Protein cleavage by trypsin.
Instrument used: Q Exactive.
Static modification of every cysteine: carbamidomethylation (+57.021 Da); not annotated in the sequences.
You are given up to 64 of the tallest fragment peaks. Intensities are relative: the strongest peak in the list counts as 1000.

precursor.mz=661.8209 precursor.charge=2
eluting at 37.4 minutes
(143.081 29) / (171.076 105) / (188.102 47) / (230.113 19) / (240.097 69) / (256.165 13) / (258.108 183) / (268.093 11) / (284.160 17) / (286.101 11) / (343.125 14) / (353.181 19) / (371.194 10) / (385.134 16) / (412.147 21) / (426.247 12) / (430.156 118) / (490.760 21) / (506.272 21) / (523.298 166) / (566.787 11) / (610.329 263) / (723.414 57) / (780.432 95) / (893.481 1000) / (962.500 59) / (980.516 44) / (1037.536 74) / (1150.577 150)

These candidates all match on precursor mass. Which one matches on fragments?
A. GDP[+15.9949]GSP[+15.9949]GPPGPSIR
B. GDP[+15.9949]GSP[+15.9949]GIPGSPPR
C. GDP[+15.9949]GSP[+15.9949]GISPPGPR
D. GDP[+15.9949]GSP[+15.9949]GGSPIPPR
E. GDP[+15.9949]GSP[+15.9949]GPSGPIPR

Candidate C.

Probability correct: 90%
Peak identities: 426.25 y4; 523.30 y5; 610.33 y6; 723.41 y7; 780.43 y8; 893.48 y9; 980.52 y10; 490.76 y10^2+; 1037.54 y11; 1150.58 y12; 286.10 b3; 343.13 b4; 430.16 b5; 506.27 y5-NH3; 962.50 y10-H2O; 566.79 y12-H2O^2+; 268.09 b3-H2O; 412.15 b5-H2O; 258.11 a3; 143.08 internal-P[+15.9949]G-CO; 171.08 internal-P[+15.9949]G; 284.16 internal-P[+15.9949]GI; 371.19 internal-SP[+15.9949]GI